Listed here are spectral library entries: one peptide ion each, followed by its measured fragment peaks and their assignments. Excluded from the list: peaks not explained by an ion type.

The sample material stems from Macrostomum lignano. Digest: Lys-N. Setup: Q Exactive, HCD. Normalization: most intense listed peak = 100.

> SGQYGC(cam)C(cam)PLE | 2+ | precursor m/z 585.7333
m/z 101.072 I 97 = imm. Q
m/z 102.056 I 36 = imm. E
m/z 117.066 I 10 = a2
m/z 130.050 I 48 = y1-H2O
m/z 133.043 I 69 = imm. C(cam)
m/z 136.076 I 65 = imm. Y
m/z 145.061 I 36 = b2
m/z 148.061 I 100 = y1
m/z 261.144 I 32 = y2
m/z 273.120 I 70 = b3
m/z 340.186 I 9 = y3-H2O
m/z 358.198 I 78 = y3
m/z 371.175 I 32 = int C(cam)PL
m/z 378.091 I 17 = int GC(cam)C(cam)
m/z 381.123 I 19 = int YGC(cam)
m/z 408.187 I 8 = a4
m/z 436.183 I 21 = b4
m/z 493.205 I 15 = b5
m/z 500.219 I 8 = y4-H2O
m/z 518.229 I 30 = y4
m/z 653.236 I 16 = b6
m/z 796.243 I 9 = b7-NH3
m/z 813.267 I 20 = b7
Confidence in the match: high